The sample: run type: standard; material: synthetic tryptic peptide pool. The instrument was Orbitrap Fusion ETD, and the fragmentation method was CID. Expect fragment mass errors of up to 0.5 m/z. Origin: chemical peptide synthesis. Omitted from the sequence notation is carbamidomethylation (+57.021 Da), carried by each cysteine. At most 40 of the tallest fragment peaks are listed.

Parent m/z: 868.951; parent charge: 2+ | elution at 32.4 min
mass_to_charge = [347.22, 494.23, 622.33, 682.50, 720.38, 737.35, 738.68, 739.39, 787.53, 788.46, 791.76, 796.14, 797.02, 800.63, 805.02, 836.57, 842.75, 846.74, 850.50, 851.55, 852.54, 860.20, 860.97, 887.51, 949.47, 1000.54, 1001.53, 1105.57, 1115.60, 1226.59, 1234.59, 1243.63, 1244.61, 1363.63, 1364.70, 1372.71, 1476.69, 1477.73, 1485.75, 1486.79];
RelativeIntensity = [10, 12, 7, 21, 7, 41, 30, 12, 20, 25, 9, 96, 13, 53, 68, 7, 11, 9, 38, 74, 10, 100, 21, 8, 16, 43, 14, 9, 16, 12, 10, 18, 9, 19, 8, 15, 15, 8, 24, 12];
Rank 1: HNLEQDLVREELNK
Assignment confidence: 99%
Modifications: none; Chemical formula: C73H121N23O26; Calculated monoisotopic mass: 1735.8853 Da; Intensity explained: 70%; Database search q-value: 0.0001; Order taken from the database: none
Explained peaks:
860.20: parent-H2O^2+
796.14: b13^2+
800.63: y13^2+
1000.54: y8
737.35: b6
850.50: b7
788.46: y6
1485.75: y12
682.50: b11^2+
1363.63: b11
1243.63: y10
949.47: b8
1115.60: y9
1372.71: y11
1476.69: b12
1001.53: y8 M+1
494.23: b4
1226.59: y10-NH3
1486.79: y12 M+1
1234.59: b10
347.22: b3-H2O
1244.61: y10 M+1
1105.57: b9
1477.73: b12 M+1
1364.70: b11 M+1
887.51: y7
720.38: b6-NH3
622.33: b5